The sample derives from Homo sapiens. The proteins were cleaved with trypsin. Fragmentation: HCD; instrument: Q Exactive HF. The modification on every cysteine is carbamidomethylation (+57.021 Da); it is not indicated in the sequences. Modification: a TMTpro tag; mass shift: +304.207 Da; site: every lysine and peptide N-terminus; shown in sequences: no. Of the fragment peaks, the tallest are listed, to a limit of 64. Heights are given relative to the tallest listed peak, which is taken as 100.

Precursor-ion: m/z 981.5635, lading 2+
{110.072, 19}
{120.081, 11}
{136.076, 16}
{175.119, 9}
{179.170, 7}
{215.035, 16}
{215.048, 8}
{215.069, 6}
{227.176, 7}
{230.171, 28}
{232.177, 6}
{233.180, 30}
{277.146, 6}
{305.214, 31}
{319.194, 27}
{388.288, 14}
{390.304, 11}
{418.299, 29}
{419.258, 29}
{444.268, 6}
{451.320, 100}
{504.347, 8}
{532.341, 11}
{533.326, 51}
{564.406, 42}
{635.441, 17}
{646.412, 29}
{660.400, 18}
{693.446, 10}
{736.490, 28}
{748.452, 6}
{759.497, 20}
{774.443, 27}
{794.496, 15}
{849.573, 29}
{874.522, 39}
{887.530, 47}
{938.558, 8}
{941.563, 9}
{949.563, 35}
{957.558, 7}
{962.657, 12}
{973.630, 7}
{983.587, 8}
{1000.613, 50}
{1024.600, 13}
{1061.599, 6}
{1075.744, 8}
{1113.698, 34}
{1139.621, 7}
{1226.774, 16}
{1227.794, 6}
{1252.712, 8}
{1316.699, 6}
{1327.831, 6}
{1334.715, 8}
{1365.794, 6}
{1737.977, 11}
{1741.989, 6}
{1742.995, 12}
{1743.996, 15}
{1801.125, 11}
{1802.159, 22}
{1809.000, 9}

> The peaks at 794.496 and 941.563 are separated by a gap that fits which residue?
A gap of 147.067 fits phenylalanine (F), residue mass 147.068.

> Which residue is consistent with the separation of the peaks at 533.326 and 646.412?
A gap of 113.086 fits leucine or isoleucine (L/I), residue mass 113.084.

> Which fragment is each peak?
m/z 451.32: y1
m/z 533.33: b2
m/z 564.41: y2
m/z 874.52: b5
m/z 949.56: precursor-CH4SO^2
m/z 305.21: intact tag
m/z 646.41: b3
m/z 418.30: b1
m/z 759.50: b4
m/z 794.50: y4
m/z 1024.60: y6-CH4SO
m/z 120.08: immonium F
m/z 390.30: a1
m/z 693.45: y3
m/z 941.56: y5
m/z 1334.72: b9-CH4SO
m/z 1252.71: y8-CH4SO
m/z 957.56: b6-CH4SO
m/z 1139.62: y7-CH4SO
m/z 1365.79: y9-CH4SO

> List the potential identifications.
1. LDILDM(ox)FTEIK: high, 99%
Probably mixed in: NLQNLLILTAIK (2+, m/z 981.63): b2 532.34, y3 635.44, b3 660.40, y4 736.49, b4 774.44, y5 849.57, b5 887.53, y6 962.66, b6 1000.61, y7 1075.74, b7 1113.70, b8 1226.77, b9 1327.83